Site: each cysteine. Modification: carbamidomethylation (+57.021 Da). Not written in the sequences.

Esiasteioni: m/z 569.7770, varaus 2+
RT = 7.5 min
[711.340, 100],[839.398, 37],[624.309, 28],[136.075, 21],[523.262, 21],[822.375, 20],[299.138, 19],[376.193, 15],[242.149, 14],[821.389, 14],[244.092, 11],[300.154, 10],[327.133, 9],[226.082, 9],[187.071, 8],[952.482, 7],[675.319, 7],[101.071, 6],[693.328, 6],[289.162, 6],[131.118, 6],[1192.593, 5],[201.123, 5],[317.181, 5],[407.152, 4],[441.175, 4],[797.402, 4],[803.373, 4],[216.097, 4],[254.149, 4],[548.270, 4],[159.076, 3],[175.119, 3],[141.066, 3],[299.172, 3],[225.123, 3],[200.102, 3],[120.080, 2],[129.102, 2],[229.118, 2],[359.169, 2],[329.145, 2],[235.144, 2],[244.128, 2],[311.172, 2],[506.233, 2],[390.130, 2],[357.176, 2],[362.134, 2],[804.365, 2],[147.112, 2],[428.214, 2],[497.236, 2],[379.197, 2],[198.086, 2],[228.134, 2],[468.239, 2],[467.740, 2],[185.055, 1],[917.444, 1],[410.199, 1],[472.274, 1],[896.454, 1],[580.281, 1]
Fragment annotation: 711.340 [y7], 839.398 [y8], 624.309 [y6], 523.262 [y5], 822.375 [y8-NH3], 376.193 [y4], 242.149 [int(LQ)], 821.389 [y8-H2O], 300.154 [b3], 187.071 [b2], 952.482 [y9], 101.071 [imm(Q)], 693.328 [y7-H2O], 289.162 [y3], 201.123 [int(DL-CO)], 216.097 [int(QS)], 159.076 [a2], 175.119 [y1], 120.080 [imm(F)], 229.118 [int(DL)], 359.169 [y4-NH3], 506.233 [y5-NH3], 357.176 [int(DLQ)], 428.214 [b4], 497.236 [b5-H2O], 198.086 [int(QS-H2O)], 468.239 [y9-H2O(2+) 13C], 467.740 [y9-H2O(2+)], 410.199 [b4-H2O]
Candidate: ADLQSTFSGGR - firm
PTMs: none
Monoisotopic mass: 1137.5415 Da
Precursor mass error: -1.8 ppm
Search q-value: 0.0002
Order not shown by the fragments: A1-D2

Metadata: Proteolysis: trypsin. Analysis was carried out on Orbitrap Fusion Lumos.